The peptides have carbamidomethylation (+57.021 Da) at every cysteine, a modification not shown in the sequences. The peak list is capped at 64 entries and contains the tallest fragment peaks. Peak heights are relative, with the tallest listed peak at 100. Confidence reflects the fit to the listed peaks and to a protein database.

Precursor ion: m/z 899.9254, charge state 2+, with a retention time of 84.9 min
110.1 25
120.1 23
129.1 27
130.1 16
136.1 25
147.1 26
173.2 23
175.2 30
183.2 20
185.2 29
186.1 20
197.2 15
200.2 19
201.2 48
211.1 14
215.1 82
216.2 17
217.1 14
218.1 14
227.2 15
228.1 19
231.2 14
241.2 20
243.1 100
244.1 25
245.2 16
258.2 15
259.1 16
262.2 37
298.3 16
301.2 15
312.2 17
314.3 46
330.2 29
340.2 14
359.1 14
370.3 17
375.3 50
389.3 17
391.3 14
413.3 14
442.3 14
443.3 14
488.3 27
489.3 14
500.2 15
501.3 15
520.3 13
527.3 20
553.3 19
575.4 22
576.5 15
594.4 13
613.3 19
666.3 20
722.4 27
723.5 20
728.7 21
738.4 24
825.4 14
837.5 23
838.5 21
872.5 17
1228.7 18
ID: IEAEEENFDFSILDK
Certainty: 99%
Elemental formula: C80H119N17O30 | Monoisotopic mass: 1797.8309 Da | Error: +3.0 ppm | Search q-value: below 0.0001 | Order not fixed by the main ion series: I1-E2, E5-F8
Fragment matches: 147.1 y1 +K, 262.2 y2 +D, 375.3 y3 +L, 488.3 y4 +I, 575.4 y5 +S, 722.4 y6 +F, 837.5 y7 +D, 243.1 b2 +IE, 314.3 b3 +A, 443.3 b4 +E, 129.1 y1-H2O, 215.1 a2, 120.1 immonium F

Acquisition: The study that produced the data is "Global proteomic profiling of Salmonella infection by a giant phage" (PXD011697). This one is from Salmonella phage SPN3US. Sample conditions: material: cells; medium: M9CA medium with glucose. Protein cleavage by trypsin. The measurements were made on Orbitrap Fusion Lumos. Low-resolution MS/MS; allow 0.5 m/z on fragment masses.